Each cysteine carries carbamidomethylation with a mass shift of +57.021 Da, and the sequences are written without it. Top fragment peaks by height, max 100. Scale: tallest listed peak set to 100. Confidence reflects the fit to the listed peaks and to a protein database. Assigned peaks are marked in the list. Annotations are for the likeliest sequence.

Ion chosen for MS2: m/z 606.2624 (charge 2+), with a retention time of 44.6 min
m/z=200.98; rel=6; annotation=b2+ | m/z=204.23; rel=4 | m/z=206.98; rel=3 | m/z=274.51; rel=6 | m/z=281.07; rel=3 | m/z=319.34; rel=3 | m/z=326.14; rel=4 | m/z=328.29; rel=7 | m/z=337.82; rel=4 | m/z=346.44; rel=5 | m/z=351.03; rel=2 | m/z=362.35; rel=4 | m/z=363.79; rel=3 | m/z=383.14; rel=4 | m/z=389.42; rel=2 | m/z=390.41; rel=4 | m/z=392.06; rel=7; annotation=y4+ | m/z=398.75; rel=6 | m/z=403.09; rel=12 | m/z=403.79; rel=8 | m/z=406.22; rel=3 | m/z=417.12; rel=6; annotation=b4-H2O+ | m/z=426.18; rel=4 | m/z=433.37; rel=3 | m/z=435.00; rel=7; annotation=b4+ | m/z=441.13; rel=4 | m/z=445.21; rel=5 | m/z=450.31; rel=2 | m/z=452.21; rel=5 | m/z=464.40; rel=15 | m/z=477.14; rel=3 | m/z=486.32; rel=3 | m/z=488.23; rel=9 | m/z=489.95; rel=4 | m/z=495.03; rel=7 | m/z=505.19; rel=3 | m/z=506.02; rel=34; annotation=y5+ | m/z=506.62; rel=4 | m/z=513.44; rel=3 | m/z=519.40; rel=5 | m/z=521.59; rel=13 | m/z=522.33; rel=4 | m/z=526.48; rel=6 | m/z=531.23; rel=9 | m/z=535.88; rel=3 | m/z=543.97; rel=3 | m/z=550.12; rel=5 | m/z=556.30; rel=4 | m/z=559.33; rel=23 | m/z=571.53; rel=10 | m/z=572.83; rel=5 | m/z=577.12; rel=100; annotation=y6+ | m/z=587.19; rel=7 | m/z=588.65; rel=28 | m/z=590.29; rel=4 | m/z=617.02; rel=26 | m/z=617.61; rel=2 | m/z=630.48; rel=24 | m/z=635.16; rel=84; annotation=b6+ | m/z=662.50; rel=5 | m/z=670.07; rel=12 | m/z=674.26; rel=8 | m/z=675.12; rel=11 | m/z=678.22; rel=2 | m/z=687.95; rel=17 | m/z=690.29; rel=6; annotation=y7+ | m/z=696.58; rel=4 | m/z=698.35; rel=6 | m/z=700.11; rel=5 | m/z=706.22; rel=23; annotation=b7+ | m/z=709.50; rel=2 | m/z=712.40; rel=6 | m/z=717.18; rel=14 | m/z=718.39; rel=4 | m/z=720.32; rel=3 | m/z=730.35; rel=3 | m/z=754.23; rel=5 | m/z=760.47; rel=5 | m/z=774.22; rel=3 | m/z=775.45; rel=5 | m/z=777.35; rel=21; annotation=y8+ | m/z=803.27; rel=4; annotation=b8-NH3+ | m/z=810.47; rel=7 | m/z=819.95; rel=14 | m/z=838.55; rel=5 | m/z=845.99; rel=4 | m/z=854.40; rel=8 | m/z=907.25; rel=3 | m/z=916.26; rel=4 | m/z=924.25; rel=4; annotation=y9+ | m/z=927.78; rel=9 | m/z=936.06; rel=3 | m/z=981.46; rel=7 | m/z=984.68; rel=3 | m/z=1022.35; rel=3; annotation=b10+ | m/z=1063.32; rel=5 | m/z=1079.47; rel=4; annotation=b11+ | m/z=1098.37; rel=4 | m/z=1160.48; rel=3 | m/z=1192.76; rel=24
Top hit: AESFSIANSDGN
ID confidence: very high
Formula: C49H74N14O22
Calculated mass: 1210.5102 Da
Mass error: +0.0 ppm
Matched intensity: 35%
Backbone bonds with an ion: 9 of 11
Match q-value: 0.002
From protein: Uncharacterized protein (NPIL_72661, A0A8X6MMH5)
Position in protein: 830-841
Termini: one end was not made by the enzyme
Stretches of unproven order: A1-E2, S9-D10

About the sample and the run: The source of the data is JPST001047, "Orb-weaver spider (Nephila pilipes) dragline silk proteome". Organism: Nephila pilipes. Sample conditions: material: dragline silk. Protein digestion was performed with trypsin. The peptides were measured on LTQ Orbitrap. MS2 resolution: low (0.5 m/z tolerance).